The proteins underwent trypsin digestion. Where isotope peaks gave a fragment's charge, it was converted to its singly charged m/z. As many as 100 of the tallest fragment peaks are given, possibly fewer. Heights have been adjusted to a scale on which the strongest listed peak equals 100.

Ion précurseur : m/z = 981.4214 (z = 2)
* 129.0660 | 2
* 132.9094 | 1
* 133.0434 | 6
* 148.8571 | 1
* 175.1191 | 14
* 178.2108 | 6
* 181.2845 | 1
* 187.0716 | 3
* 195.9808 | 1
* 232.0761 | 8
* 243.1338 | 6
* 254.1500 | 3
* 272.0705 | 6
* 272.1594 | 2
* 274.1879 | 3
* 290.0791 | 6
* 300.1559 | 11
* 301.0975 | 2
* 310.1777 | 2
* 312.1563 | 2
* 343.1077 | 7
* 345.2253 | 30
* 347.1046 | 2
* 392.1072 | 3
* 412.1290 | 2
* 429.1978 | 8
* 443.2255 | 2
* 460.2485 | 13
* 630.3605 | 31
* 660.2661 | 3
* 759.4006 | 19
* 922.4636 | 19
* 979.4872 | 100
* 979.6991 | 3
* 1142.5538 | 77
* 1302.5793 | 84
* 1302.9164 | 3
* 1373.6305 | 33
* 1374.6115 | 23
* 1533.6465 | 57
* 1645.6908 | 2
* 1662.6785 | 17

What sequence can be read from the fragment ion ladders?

The 2+ precursor ion, m/z 981.4214, has neutral mass 1960.828 Da.

Start at 19.018 (water plus a proton) and follow the y series from the C-terminus:
y1 175.1191: +156.1013 = R
y2 274.1879: +99.0688 = V
y3 345.2253: +71.0374 = A
y4 460.2485: +115.0232 = D
y6 630.3605: +170.1120 = a gap that fits A + V, or G + L/I (order open)
y7 759.4006: +129.0401 = E
y8 922.4636: +163.0630 = Y
y9 979.4872: +57.0236 = G
y10 1142.5538: +163.0666 = Y
y11 1302.5793: +160.0255 = C(+57.02)
y13 1533.6465: +231.0672 = a gap that fits A + C(+57.02) (order open)
y14 1662.6785: +129.0320 = E
MH+ minus the last y ion: 299.16 = a gap that fits L/I + W (order open)

b series (read from the N-terminus; start 1.007, a proton):
b 187.0716: +186.0643 = a gap that fits W, or A + D, or E + G (order open)
b 300.1559: +113.0843 = L/I
b 429.1978: +129.0419 = E
b 660.2661: +231.0683 = a gap that fits A + C(+57.02) (order open)

These singly charged ions give only part of the sequence: (186.0643 Da)LE(231.0683 Da)C(cam)YGYE(170.1120 Da)DAVR. L stands for leucine or isoleucine, which have the same mass.

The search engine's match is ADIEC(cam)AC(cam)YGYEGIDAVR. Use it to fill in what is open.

186.0643 = AD (calculated 186.064)
231.0683 = C(cam)A (calculated 231.068)
170.1120 = GI (calculated 170.106)
Total: 1960.830 Da calculated, 1960.828 Da from the precursor.

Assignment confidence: 99%
Assigned peaks:
ion	m/z
imm. C(cam)	133.04
y1	175.12
b2	187.07
int(C(cam)A)	232.08
int(IE)	243.13
int(EC(cam)-H2O)	272.07
a3	272.16
y2	274.19
int(EC(cam))	290.08
b3	300.16
y3	345.23
int(C(cam)AC(cam))	392.11
b4	429.20
y4-NH3	443.23
y4	460.25
y6	630.36
b6	660.27
y7	759.40
y8	922.46
y9	979.49
y10	1142.55
y11	1302.58
y13	1533.65
y14	1662.68